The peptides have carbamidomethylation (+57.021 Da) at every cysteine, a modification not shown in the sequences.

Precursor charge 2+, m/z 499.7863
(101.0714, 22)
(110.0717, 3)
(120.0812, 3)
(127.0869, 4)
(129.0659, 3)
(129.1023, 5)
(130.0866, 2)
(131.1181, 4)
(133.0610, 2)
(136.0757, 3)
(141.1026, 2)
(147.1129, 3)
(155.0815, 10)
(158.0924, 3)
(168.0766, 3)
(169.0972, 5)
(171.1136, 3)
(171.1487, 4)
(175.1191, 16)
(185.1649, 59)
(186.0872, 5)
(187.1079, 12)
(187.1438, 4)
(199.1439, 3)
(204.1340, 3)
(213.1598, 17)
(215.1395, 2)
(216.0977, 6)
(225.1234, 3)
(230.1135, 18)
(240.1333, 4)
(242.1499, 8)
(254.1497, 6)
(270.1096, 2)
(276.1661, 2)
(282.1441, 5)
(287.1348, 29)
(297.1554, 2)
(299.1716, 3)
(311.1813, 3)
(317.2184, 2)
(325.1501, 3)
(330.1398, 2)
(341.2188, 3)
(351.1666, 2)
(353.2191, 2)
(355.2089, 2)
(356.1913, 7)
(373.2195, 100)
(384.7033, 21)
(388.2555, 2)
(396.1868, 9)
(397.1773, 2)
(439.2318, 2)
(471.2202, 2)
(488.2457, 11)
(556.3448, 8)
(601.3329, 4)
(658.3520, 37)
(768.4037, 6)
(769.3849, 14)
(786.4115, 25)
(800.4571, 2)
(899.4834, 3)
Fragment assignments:
- 101.07: imm Q
- 158.09: y1-17
- 171.11: internal GI
- 175.12: y1
- 185.16: a2
- 186.09: internal QG
- 213.16: b2
- 242.15: internal LQ
- 276.17: y2
- 299.17: internal LQG
- 341.22: b3
- 355.21: y3-18
- 356.19: y3-17
- 373.22: y3
- 384.70: y7-18^2
- 471.22: y4-17
- 488.25: y4
- 601.33: y5
- 658.35: y6
- 768.40: y7-18
- 769.38: y7-17
- 786.41: y7
Candidate sequences: {"VLQGIDPTR": "very strong"}
Backbone bonds with an ion: 7 of 8 | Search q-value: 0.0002 | Organism: Chlamydomonas reinhardtii | Neutral mass: 997.558 Da | Residues the ladder does not order: V1-L2
Probably mixed in: TNNLPAALGK [z=2] - y1 147.11, y2 204.13, b2 216.10, y3 317.22, b3 330.14, y4 388.26, y6 556.34

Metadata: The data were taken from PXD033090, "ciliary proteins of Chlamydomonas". Source organism: Chlamydomonas reinhardtii. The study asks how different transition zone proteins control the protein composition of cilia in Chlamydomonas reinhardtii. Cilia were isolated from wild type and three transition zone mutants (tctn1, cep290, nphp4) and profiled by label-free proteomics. Sample details: strain: 21gr (CC-1690, mt+); genotype: wild type; material: cilia. The digest was prepared with trypsin. The mass spectrometer used was Q Exactive HF, with HCD as the fragmentation method.